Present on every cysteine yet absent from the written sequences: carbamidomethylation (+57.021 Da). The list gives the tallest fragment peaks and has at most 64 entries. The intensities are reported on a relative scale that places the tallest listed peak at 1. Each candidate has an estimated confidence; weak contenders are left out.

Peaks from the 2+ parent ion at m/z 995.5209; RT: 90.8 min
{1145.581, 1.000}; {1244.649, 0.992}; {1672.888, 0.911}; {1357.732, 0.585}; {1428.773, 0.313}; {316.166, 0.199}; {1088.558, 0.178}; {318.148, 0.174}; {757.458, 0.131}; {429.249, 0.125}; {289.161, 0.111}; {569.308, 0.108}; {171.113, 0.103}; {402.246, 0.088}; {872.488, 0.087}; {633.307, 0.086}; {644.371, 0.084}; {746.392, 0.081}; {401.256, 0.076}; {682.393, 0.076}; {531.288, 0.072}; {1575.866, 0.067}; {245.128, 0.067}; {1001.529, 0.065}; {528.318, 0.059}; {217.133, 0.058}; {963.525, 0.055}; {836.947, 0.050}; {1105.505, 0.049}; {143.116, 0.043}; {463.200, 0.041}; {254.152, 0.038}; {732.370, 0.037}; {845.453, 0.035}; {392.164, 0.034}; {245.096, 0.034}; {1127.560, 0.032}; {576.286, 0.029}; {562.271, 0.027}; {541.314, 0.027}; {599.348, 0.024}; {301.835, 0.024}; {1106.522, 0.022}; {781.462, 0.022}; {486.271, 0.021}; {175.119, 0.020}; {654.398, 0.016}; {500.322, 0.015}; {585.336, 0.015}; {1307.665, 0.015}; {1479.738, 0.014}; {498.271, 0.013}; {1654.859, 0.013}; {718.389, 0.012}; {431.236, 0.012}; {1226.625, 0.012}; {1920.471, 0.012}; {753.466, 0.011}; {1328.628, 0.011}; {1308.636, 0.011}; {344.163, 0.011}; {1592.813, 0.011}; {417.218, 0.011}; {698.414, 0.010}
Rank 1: GLM[Oxidation]PFAIVGSEDIIEIGGR
Assignment confidence: confident, 99%
Modified residues: oxidation on M3
Chemical formula: C88H144N22O28S
Theoretical neutral mass: 1989.0241 Da
Precursor error: +1.6 ppm
Matched intensity: 92%
Bonds covered: 15 of 18
Organism: Sordaria macrospora
Precursor neutral mass: 1989.027 Da
Fragment matches:
{1145.581, 1.000} (y11); {1244.649, 0.992} (y12); {1672.888, 0.911} (y16); {1357.732, 0.585} (y13); {1428.773, 0.313} (y14); {316.166, 0.199} (int. PFA); {1088.558, 0.178} (y10); {318.148, 0.174} (b3); {757.458, 0.131} (y7); {429.249, 0.125} (int. PFAI); {289.161, 0.111} (y3); {569.308, 0.108} (b6-CH4SO); {171.113, 0.103} (b2); {402.246, 0.088} (y4); {872.488, 0.087} (y8); {633.307, 0.086} (b6); {644.371, 0.084} (y6); {746.392, 0.081} (b7); {401.256, 0.076} (unassigned); {682.393, 0.076} (b7-CH4SO); {531.288, 0.072} (y5); {1575.866, 0.067} (unassigned); {245.128, 0.067} (int. PF); {1001.529, 0.065} (y9); {528.318, 0.059} (int. PFAIV); {217.133, 0.058} (int. PF-CO); {963.525, 0.055} (precursor-CH4SO(2+)); {836.947, 0.050} (y16(2+)); {1105.505, 0.049} (unassigned); {143.116, 0.043} (a2); {463.200, 0.041} (int. M[Oxidation]PFA); {254.152, 0.038} (b3-CH4SO); {732.370, 0.037} (unassigned); {845.453, 0.035} (b8); {392.164, 0.034} (int. M[Oxidation]PF); {245.096, 0.034} (int. M[Oxidation]P); {1127.560, 0.032} (y11-H2O); {576.286, 0.029} (unassigned); {562.271, 0.027} (b5); {541.314, 0.027} (unassigned); {599.348, 0.024} (unassigned); {301.835, 0.024} (unassigned); {1106.522, 0.022} (unassigned); {781.462, 0.022} (b8-CH4SO); {486.271, 0.021} (unassigned); {175.119, 0.020} (y1); {654.398, 0.016} (unassigned); {500.322, 0.015} (unassigned); {585.336, 0.015} (int. PFAIVG); {1307.665, 0.015} (unassigned); {1479.738, 0.014} (unassigned); {498.271, 0.013} (b5-CH4SO); {1654.859, 0.013} (unassigned); {718.389, 0.012} (unassigned); {431.236, 0.012} (unassigned); {1226.625, 0.012} (y12-H2O); {1920.471, 0.012} (unassigned); {753.466, 0.011} (unassigned); {1328.628, 0.011} (unassigned); {1308.636, 0.011} (unassigned); {344.163, 0.011} (unassigned); {1592.813, 0.011} (unassigned); {417.218, 0.011} (unassigned); {698.414, 0.010} (unassigned)

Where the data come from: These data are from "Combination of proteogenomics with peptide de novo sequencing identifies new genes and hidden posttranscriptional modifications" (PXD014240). The sample was obtained from Sordaria macrospora. The sample: strain: R19027 (wild type); genotype: wild type; genome: PRJNA391581; material: mycelium; time: 7 days; medium: BMM liquid medium; method: trypsin digestion, pH 8. enzyme=trypsin.